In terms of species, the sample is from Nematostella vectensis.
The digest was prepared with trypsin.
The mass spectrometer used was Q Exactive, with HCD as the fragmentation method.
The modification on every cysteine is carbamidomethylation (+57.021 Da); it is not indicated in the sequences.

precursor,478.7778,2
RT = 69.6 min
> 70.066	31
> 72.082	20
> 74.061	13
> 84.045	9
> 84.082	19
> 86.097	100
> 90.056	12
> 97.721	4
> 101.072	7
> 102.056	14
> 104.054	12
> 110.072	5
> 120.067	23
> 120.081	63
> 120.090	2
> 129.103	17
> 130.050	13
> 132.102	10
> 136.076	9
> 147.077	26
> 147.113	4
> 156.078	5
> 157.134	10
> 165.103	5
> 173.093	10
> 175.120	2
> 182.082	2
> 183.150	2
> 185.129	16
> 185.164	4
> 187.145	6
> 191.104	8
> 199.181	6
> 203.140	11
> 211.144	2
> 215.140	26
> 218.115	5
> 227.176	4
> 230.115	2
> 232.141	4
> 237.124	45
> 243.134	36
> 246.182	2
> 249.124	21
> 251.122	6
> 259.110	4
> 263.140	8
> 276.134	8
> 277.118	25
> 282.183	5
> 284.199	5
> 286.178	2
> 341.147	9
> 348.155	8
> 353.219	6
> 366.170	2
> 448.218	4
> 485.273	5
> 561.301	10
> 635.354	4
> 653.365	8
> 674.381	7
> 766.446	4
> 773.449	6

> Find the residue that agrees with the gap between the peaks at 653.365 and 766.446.
Difference 113.081, in line with leucine or isoleucine (L/I) (residue mass 113.084).

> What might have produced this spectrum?
* IATQAPALAT, confident

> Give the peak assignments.
imm L/I at 86.097, imm P at 70.066, y1 at 120.067, b2 at 185.129, y1-H2O at 102.056, imm T at 74.061, a2 at 157.134, y2-H2O at 173.093, imm Q-NH3 at 84.045, y2 at 191.104, b7 at 653.365, imm Q at 101.072, internal APAL at 353.219, internal PAL at 282.183, b5 at 485.273, b7-H2O at 635.354, b8 at 766.446, b3 at 286.178

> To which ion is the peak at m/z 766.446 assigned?
m/z 766.446 is labelled b8, which refers to the first 8 residues (IATQAPAL), charge 1+.

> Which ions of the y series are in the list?
y1 and y2.